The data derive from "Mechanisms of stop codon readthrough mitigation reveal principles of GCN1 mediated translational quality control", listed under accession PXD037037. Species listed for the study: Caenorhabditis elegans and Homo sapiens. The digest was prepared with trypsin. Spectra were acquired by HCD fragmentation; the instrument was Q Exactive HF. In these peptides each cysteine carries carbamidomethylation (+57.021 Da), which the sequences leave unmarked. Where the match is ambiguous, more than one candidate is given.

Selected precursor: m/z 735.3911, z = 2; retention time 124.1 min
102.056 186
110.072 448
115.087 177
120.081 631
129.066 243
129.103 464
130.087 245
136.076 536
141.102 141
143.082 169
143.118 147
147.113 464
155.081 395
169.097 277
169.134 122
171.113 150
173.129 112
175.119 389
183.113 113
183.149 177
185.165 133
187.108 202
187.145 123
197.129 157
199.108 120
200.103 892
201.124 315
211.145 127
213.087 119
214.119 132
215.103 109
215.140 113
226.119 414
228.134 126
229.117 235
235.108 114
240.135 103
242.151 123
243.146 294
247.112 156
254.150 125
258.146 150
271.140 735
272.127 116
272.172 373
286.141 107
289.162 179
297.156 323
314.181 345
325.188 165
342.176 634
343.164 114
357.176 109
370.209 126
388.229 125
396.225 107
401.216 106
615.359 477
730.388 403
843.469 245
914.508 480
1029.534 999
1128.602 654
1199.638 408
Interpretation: AGAAAVDAIDNLVNR (high, 99%)
PTMs: none
Formula: C61H104N20O22
Monoisotopic mass: 1468.7634 Da
Precursor error: +2.9 ppm
Explained intensity: 47%
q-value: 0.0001
Protein: ER membrane protein complex subunit 2 (emc-2, O76630)
Location: 251-265
Protein's organism: Caenorhabditis elegans
Precursor neutral mass: 1468.768 Da
Order not fixed by the main ion series: A1-G2, N11-L12
Annotated peaks:
102.056 186 unknown
110.072 448 unknown
115.087 177 unknown
120.081 631 unknown
129.066 243 b2
129.103 464 unknown
130.087 245 unknown
136.076 536 unknown
141.102 141 unknown
143.082 169 unknown
143.118 147 unknown
147.113 464 unknown
155.081 395 unknown
169.097 277 unknown
169.134 122 unknown
171.113 150 unknown
173.129 112 unknown
175.119 389 y1
183.113 113 unknown
183.149 177 unknown
185.165 133 unknown
187.108 202 unknown
187.145 123 unknown
197.129 157 unknown
199.108 120 unknown
200.103 892 b3
201.124 315 unknown
211.145 127 unknown
213.087 119 unknown
214.119 132 internal AAA
215.103 109 unknown
215.140 113 unknown
226.119 414 unknown
228.134 126 unknown
229.117 235 unknown
235.108 114 unknown
240.135 103 unknown
242.151 123 internal AAV
243.146 294 a4
247.112 156 unknown
254.150 125 unknown
258.146 150 unknown
271.140 735 b4
272.127 116 unknown
272.172 373 unknown
286.141 107 internal AVD
289.162 179 y2
297.156 323 unknown
314.181 345 a5
325.188 165 unknown
342.176 634 b5
343.164 114 internal IDN
357.176 109 internal AAVD
370.209 126 unknown
388.229 125 y3
396.225 107 unknown
401.216 106 unknown
615.359 477 y5
730.388 403 y6
843.469 245 y7
914.508 480 y8
1029.534 999 y9
1128.602 654 y10
1199.638 408 y11